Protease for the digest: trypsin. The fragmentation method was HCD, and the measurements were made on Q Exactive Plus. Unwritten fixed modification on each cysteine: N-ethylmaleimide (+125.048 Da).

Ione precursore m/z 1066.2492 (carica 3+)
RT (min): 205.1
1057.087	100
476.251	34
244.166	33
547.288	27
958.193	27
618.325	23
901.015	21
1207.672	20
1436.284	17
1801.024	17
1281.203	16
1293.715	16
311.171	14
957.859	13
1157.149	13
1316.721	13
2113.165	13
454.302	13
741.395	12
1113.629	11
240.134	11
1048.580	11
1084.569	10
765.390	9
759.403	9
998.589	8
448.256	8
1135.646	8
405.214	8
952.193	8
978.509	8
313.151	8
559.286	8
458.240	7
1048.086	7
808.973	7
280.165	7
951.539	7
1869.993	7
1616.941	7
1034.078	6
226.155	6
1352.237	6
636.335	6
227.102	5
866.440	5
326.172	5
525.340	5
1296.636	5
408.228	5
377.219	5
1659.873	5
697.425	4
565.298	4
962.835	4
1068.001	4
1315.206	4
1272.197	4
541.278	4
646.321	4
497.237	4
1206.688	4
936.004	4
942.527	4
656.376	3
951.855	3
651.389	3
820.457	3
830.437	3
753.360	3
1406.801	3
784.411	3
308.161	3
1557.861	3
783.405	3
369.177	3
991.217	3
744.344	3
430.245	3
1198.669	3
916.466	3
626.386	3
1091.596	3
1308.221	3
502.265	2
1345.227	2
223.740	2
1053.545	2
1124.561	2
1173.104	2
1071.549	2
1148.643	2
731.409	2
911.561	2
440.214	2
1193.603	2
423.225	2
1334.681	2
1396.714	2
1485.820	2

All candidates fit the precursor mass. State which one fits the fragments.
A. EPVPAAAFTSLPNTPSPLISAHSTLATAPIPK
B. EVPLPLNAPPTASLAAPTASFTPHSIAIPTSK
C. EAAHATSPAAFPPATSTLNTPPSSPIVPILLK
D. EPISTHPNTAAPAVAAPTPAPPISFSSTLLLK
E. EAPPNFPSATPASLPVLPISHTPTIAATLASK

A, peptide EPVPAAAFTSLPNTPSPLISAHSTLATAPIPK.

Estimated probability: 99%
Peak identities:
y(2)-H2O	226.16
b(2)	227.10
internal PAA	240.13
y(2)	244.17
b(3)-H2O	308.16
internal PAAA	311.17
internal PNT	313.15
b(3)	326.17
b(4)-H2O	405.21
b(4)	423.23
y(4)	454.30
internal PAAAF	458.24
b(5)-H2O	476.25
internal PNTPS	497.24
y(5)	525.34
b(6)-H2O	547.29
internal PAAAFT	559.29
b(6)	565.30
b(7)-H2O	618.33
y(6)	626.39
b(7)	636.34
y(7)	697.43
b(8)-H2O	765.39
b(8)	783.41
b(8) M+1	784.41
y(16)++	808.97
b(9)-H2O	866.44
y(18)++	901.02
y(9)	911.56
y(19)-H2O++	942.53
y(19)++	951.54
y(29)+++	957.86
y(29)+++ M+1	958.19
y(10)	998.59
y(21)-H2O++	1048.09
y(21)-NH3++	1048.58
y(21)++	1057.09
b(11)	1084.57
y(22)++	1113.63
y(11)	1135.65
y(23)++	1157.15
y(24)-H2O++	1198.67
y(12)	1206.69
y(24)++	1207.67
y(25)-H2O++	1272.20
y(25)++	1281.20
y(13)	1293.72
y(26)++	1316.72
y(27)++	1352.24
b(14)	1396.71
y(14)	1406.80
y(29)++	1436.28
y(30)++	1485.82
y(16)	1616.94
y(18)	1801.02
y(21)	2113.17